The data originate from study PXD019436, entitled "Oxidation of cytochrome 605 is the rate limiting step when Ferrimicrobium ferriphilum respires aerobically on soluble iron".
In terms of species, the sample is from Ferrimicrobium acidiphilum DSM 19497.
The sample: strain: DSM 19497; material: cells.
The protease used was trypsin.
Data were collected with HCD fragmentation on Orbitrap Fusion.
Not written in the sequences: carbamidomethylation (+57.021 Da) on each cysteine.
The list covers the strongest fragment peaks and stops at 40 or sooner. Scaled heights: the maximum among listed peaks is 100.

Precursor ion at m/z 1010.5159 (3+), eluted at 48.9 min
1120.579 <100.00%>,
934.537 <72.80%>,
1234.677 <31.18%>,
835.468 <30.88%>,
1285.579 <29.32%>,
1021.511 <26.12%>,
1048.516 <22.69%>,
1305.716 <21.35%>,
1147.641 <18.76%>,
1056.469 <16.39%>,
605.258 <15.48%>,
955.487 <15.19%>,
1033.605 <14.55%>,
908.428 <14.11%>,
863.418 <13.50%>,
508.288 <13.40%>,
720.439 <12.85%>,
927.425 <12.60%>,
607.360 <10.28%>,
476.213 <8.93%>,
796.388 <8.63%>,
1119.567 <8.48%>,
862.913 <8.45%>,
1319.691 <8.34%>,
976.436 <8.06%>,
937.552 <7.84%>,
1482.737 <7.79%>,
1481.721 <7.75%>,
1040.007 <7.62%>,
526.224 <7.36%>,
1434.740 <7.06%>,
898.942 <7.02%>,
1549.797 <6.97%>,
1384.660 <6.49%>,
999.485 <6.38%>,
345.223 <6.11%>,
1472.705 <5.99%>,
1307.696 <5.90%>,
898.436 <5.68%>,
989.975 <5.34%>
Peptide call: TASEHPWVIVPTYNEASNVVDIVYAVR (confident, 99%)
Chemical formula: C138H209N35O42; Calculated monoisotopic mass: 3028.5294 Da; Matched intensity: 75%; Bond coverage: 14 of 26; Protein: Undecaprenyl-phosphate mannosyltransferase (FEAC_23820, A0A0D8FRK5); Location: 4-30; Organism: Ferrimicrobium acidiphilum; Observed mass: 3028.526 Da; Residues whose order the peaks leave open: T1-H5, P6-V8, P11-E15, A25-R27
Peaks accounted for: y(3) at 345.223, y(4) at 508.288, y(5) at 607.360, y(6) at 720.439, y(7) at 835.468, y(8) at 934.537, y(9) at 1033.605, y(10) at 1147.641, y(11) at 1234.677, y(12) at 1305.716, y(17)^2 at 955.487, b(5) at 526.224, b(8) at 908.428, b(9) at 1021.511, b(10) at 1120.579, b(15)^2 at 862.913, b(16)^2 at 898.436, b(19)^2 at 1048.516, b(18)-H2O^2 at 989.975, int. PTYN at 476.213, int. PTYNE at 605.258, b(15)^2 M+1 at 863.418, b(16)^2 M+1 at 898.942